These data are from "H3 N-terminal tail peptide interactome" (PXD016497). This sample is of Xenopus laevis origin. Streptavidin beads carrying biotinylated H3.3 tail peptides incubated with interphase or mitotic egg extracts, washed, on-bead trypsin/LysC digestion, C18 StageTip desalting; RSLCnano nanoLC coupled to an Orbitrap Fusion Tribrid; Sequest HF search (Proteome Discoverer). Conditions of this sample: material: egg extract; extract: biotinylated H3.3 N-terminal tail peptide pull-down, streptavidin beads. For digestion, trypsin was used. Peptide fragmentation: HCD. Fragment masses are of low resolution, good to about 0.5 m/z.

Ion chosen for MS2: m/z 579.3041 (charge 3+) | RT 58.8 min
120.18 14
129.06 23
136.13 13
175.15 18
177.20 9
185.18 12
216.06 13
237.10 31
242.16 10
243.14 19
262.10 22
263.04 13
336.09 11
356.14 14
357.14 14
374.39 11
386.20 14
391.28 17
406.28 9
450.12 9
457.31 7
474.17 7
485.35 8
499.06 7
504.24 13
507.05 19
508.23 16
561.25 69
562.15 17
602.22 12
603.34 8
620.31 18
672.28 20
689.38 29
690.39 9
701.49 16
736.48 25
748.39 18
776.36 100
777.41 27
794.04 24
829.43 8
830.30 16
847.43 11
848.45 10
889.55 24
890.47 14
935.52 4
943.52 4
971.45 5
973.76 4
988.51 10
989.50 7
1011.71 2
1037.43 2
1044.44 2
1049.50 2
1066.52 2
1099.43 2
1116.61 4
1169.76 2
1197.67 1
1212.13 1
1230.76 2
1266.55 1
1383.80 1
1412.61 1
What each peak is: 175.15 y1, 262.10 y2, 391.28 y3, 504.24 y4, 561.25 y5, 689.38 y6, 776.36 y7, 889.55 y8, 988.51 y9, 1116.61 y10, 736.48 y13++, 507.05 b4, 620.31 b5, 748.39 b6, 847.43 b7, 672.28 y6-NH3, 971.45 y9-NH3, 602.22 b5-H2O, 829.43 b7-H2O, 943.52 b8-NH3, 237.10 a2, 136.13 imm Y, 562.15 y5 isotope, 690.39 y6 isotope, 777.41 y7 isotope, 890.47 y8 isotope, 989.50 y9 isotope
Call: TYNQLQVISQGIESR
Estimated confidence: 0.99
Formula: C74H122N22O26; Intensity explained: 62%; Backbone bonds with an ion: 12 of 14; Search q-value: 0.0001